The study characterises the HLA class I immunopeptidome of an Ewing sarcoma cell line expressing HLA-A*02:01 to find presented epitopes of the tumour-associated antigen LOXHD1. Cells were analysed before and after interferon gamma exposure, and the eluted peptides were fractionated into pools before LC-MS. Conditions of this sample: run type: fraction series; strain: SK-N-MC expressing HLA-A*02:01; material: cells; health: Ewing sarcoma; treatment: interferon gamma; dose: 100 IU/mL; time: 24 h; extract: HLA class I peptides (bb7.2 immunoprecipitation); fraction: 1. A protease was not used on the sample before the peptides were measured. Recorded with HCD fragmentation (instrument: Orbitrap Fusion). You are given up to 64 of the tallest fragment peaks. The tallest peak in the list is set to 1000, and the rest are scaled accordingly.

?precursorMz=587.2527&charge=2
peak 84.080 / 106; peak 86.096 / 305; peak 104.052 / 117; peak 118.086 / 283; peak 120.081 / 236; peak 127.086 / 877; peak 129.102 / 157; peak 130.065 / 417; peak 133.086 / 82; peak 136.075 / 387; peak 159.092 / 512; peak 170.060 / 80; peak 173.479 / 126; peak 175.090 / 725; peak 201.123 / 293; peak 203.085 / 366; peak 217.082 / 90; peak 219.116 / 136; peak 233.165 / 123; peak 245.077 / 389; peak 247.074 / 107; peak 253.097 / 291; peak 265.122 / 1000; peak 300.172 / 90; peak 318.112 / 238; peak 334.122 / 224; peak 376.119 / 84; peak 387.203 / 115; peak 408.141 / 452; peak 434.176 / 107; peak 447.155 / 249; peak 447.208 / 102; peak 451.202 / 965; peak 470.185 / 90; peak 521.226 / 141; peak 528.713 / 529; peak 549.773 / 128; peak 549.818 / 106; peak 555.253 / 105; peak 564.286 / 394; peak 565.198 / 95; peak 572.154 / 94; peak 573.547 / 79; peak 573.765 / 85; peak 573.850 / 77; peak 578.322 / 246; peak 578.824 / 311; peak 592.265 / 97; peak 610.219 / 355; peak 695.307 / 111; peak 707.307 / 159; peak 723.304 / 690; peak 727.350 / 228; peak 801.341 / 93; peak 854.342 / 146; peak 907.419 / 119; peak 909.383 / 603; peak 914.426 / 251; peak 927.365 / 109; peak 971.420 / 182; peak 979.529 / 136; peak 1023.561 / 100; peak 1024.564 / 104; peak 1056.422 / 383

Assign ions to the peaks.
118.086	y1
265.122	y2
451.202	y3
564.286	y4
727.350	y5
971.420	y7
203.085	b2
318.112	b3
447.155	b4
610.219	b5
723.304	b6
909.383	b7
1056.422	b8
201.123	y2-CH4SO
387.203	y3-CH4SO
907.419	y7-CH4SO
175.090	a2
695.307	a6
555.253	parent-CH4SO²⁺
217.082	internal DE-CO
245.077	internal DE
247.074	internal MD
300.172	internal LW
334.122	internal WM(+15.99)
376.119	internal MDE
408.141	internal DEY
447.208	internal LWM(+15.99)
521.226	internal DEYL
86.096	imm L/I
104.052	imm M
136.075	imm Y
159.092	imm W

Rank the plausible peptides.
AMDEYLWM(+15.99)V [99%]